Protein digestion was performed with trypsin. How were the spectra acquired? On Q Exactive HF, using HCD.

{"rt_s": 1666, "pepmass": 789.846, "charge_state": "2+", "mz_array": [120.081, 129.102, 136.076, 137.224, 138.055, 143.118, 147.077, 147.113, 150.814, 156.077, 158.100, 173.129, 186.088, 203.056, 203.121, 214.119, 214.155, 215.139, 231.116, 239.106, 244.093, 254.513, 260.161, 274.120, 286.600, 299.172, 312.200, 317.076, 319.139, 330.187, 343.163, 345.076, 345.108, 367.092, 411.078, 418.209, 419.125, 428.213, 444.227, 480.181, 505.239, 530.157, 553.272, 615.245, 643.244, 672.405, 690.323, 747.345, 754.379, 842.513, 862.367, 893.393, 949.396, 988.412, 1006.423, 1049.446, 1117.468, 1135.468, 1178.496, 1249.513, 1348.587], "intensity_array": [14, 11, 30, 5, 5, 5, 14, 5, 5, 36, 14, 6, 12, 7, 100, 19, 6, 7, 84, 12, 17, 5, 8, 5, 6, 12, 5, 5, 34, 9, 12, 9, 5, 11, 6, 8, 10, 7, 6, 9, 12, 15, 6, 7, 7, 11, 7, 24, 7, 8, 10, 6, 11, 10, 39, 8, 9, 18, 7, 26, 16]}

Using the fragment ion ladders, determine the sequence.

The uncharged mass of the precursor at m/z 789.846 (2+) is 1577.677 Da.

y series (read from the C-terminus; start 19.018, water plus a proton):
y1 156.077: +137.059 = H
y2 319.139: +163.062 = Y
y3 418.209: +99.070 = V
y4 505.239: +87.030 = S
y6 690.323: +185.084 = a gap, perhaps A + N, or G + Q
y7 747.345: +57.022 = G
y8 862.367: +115.022 = D
y9 949.396: +87.029 = S
y10 1006.423: +57.027 = G
y11 1135.468: +129.045 = E
y12 1249.513: +114.045 = N
y13 1348.587: +99.074 = V
From the final y ion to the whole peptide (MH+): 230.10 = a gap, perhaps E + T, or M + V

b-ion ladder, read starting at the N-terminus, from a single proton (1.007):
b2 231.116: +230.109 = a gap, perhaps E + T, or M + V
b3 330.187: +99.071 = V
b4 444.227: +114.040 = N

Partial sequence: (230.109 Da)VNEGSDG(185.084 Da)SVYH.

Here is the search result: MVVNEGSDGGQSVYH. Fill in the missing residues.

230.109 = MV (calculated 230.109)
185.084 = GQ (calculated 185.080)
Total: 1577.678 Da calculated, 1577.677 Da from the precursor.

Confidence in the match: 0.99
Interpreted peaks:
| m/z | ion |
|---|---|
| 156.077 | y1 |
| 319.139 | y2 |
| 418.209 | y3 |
| 505.239 | y4 |
| 690.323 | y6 |
| 747.345 | y7 |
| 862.367 | y8 |
| 949.396 | y9 |
| 1006.423 | y10 |
| 1135.468 | y11 |
| 1249.513 | y12 |
| 1348.587 | y13 |
| 231.116 | b2 |
| 330.187 | b3 |
| 444.227 | b4 |
| 988.412 | y10-H2O |
| 1117.468 | y11-H2O |
| 203.121 | a2 |
| 186.088 | internal-GQ |
| 214.119 | internal-VN |
| 244.093 | internal-NE |
| 343.163 | internal-VNE |
| 136.076 | imm Y |